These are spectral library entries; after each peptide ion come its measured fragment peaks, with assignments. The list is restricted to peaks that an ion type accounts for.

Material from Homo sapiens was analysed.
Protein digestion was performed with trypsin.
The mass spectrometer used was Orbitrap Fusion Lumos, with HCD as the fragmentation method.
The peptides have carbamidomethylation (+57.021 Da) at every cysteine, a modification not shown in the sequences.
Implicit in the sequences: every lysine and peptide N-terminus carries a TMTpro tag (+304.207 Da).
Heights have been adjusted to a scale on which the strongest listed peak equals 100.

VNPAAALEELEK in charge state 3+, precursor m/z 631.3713
157.133, 6 (internal AL-CO)
185.128, 3 (internal AL)
215.139, 10 (internal LE-CO)
231.097, 2 (internal EE-CO)
240.134, 2 (internal PAA)
241.082, 7 (internal EE-H2O)
243.134, 13 (internal LE)
259.092, 10 (internal EE)
281.680, 3 (y2-H2O++)
305.214, 6 (intact tag)
314.171, 4 (internal ALE)
354.165, 2 (internal LEE-H2O)
372.176, 7 (internal LEE)
376.288, 2 (a1)
385.208, 2 (internal AALE)
404.283, 11 (b1)
443.213, 2 (internal ALEE)
451.320, 68 (y1)
518.326, 100 (b2)
553.298, 2 (internal PAAALE)
562.352, 14 (y2-H2O)
580.363, 78 (y2)
615.378, 2 (b3)
658.421, 4 (a4)
686.416, 24 (b4)
693.447, 38 (y3)
729.458, 4 (a5)
757.453, 42 (b5)
800.495, 3 (a6)
804.478, 7 (y4-H2O)
822.489, 24 (y4)
828.490, 75 (b6)
913.581, 2 (a7)
933.521, 7 (y5-H2O)
941.574, 12 (b7)
951.532, 22 (y5)
1064.615, 5 (y6)
1070.616, 4 (b8)
1199.659, 5 (b9)
1206.690, 2 (y8)
Probability correct: 0.99

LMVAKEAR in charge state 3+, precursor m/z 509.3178
158.092, 11 (y1-NH3)
175.119, 44 (y1)
246.156, 100 (y2)
305.214, 20 (intact tag)
390.303, 9 (a1)
418.298, 34 (b1)
549.339, 33 (b2)
554.828, 9 (y7++)
576.377, 26 (b5++)
640.898, 60 (b6++)
648.406, 21 (b3)
719.444, 12 (b4)
878.538, 14 (y5)
977.606, 12 (y6)
1108.645, 25 (y7)
Probability correct: 0.99

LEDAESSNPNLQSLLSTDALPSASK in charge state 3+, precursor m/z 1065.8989
212.102, 10 (internal NP)
305.214, 2 (intact tag)
311.170, 3 (internal LQS-H2O)
314.207, 2 (internal SLL)
325.186, 5 (internal PNL)
329.182, 2 (internal LQS)
375.150, 3 (internal AESS)
397.241, 5 (y5++)
418.298, 4 (b1)
451.320, 9 (y1)
453.245, 9 (internal PNLQ)
538.352, 13 (y2)
540.276, 2 (internal PNLQS)
547.341, 3 (b2)
609.389, 8 (y3)
662.368, 7 (b3)
696.421, 5 (y4)
733.405, 6 (b4)
775.463, 2 (y5-H2O)
793.474, 100 (y5)
862.447, 14 (b5)
906.558, 8 (y6)
931.465, 2 (b6-H2O)
949.480, 7 (b6)
977.595, 7 (y7)
1018.498, 4 (b7-H2O)
1036.512, 9 (b7)
1092.623, 4 (y8)
1122.561, 4 (a8)
1132.544, 10 (b8-H2O)
1150.554, 46 (b8)
1193.669, 3 (y9)
1280.702, 5 (y10)
1361.649, 5 (b10)
1393.786, 2 (y11)
1474.735, 6 (b11)
1475.737, 6 (b11 isotope)
1602.798, 2 (b12)
Probability correct: 0.99